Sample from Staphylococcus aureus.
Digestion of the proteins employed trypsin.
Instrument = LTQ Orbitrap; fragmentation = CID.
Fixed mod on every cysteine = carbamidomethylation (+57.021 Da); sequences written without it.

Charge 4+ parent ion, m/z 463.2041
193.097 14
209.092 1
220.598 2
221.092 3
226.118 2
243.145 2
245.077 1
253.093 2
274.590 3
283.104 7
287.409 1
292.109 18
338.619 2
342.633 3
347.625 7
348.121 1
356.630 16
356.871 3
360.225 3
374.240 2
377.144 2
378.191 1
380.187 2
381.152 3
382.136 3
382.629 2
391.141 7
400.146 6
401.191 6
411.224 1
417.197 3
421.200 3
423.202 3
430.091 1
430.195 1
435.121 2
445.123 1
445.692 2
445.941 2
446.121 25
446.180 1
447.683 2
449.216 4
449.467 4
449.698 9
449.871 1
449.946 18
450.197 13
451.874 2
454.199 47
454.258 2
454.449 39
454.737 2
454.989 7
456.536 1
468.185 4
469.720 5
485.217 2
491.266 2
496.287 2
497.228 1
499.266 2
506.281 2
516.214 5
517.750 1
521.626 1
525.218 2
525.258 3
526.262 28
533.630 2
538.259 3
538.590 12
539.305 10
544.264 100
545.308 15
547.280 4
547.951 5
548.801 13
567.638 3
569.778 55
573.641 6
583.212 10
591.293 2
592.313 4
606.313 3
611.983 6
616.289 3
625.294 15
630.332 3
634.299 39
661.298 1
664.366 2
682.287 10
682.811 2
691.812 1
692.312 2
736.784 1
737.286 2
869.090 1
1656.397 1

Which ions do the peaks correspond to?
360.225 is y3 | 401.191 is y7(2+) | 469.720 is y8(2+) | 526.262 is y9(2+) | 569.778 is y10(2+) | 380.187 is y10(3+) | 634.299 is y11(2+) | 423.202 is y11(3+) | 691.812 is y12(2+) | 253.093 is b2 | 381.152 is b3 | 468.185 is b4 | 583.212 is b5 | 292.109 is b5(2+) | 356.630 is b6(2+) | 400.146 is b7(2+) | 525.218 is b9(2+) | 243.145 is y2-H2O | 517.750 is y9-NH3(2+) | 625.294 is y11-H2O(2+) | 682.811 is y12-H2O(2+) | 283.104 is b5-H2O(2+) | 347.625 is b6-H2O(2+) | 348.121 is b6-NH3(2+) | 391.141 is b7-H2O(2+) | 447.683 is b8-H2O(2+) | 516.214 is b9-H2O(2+) | 736.784 is b13-H2O(2+) | 737.286 is b13-NH3(2+) | 692.312 is y12(2+) isotope

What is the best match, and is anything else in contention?
DHQSDESIHPNDDVNK (99%)

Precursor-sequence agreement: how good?
Against the calculated m/z of 463.2041, the error is -0.1 ppm.

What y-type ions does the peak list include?
y3, y7, y8, y9, y10, y11 and y12.

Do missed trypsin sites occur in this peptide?
None were missed.